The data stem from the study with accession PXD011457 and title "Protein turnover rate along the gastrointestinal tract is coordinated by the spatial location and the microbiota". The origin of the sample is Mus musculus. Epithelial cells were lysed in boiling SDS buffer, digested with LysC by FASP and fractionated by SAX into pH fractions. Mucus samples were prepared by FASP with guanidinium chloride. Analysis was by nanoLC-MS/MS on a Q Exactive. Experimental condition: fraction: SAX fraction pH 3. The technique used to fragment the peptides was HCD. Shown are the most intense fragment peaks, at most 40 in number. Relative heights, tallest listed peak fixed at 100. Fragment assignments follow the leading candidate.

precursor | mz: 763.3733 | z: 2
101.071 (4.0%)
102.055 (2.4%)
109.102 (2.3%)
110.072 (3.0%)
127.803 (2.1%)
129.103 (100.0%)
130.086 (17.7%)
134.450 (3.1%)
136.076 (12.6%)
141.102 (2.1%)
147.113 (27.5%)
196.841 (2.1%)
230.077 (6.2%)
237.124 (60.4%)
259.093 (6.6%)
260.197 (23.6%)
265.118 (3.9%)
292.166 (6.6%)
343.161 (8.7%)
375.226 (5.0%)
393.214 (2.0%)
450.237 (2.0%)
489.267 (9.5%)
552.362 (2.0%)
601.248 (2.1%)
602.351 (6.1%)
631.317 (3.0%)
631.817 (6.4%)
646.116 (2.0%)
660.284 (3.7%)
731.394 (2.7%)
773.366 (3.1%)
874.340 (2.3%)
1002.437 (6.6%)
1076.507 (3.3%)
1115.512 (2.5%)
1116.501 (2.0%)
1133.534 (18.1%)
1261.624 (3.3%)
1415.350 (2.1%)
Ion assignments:
ion	m/z
imm. E	102.06
y1-H2O	129.10
y1-NH3	130.09
imm. Y	136.08
y1	147.11
internal ND	230.08
a2	237.12
internal EE	259.09
y2	260.20
b2	265.12
internal YK	292.17
internal LND	343.16
y3	375.23
b3	393.21
b4	450.24
y4	489.27
y5	602.35
y11 2+	631.32
y6	731.39
y9	1076.51
y10-H2O	1115.51
y10-NH3	1116.50
y10	1133.53
y11	1261.62
Possible sequences:
1) TYKGSEEELNDIK (very high)
Molecular formula: C65H104N16O26; Mass error: +0.8 ppm; Share of listed intensity explained: 87%; Cleavages seen: 9 of 12; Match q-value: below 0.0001; Source protein: DnaJ homolog subfamily C member 9 (Dnajc9, Q91WN1); Residues: 119-131; Organism: Mus musculus; Neutral mass: 1524.732 Da; Order taken from the database: T1-Y2, S5-E7